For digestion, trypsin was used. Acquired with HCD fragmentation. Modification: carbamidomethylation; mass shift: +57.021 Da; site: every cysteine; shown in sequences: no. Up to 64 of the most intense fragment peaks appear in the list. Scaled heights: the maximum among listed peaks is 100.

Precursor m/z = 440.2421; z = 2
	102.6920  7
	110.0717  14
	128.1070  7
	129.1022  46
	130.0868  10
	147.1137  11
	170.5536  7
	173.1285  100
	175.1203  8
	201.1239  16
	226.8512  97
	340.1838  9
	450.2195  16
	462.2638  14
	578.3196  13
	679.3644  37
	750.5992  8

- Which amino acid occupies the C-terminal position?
  Lysine (K)

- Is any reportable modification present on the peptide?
  No reportable modification.

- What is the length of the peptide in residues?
  8 amino acid residues.

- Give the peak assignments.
  147.1137 is y1; 450.2195 is y4; 578.3196 is y5; 679.3644 is y6; 340.1838 is y6²⁺; 201.1239 is b2; 129.1022 is y1-H2O; 130.0868 is y1-NH3; 173.1285 is a2

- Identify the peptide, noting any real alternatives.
  SITKDTSK
Conf.: 99%

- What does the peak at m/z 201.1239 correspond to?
  The peak at m/z 201.1239 is b2: the first 2 residues (SI), charge 1+.

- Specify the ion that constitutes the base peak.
  Ion a2 is the peak at m/z 173.1285: the first 2 residues (SI), charge 1+, minus CO.

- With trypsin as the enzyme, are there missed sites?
  1 skipped, after K4.

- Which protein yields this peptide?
  Ig mu chain C region (IGHM, A0A3Q2H908), residues 87 to 94 (shared; other genes: 1).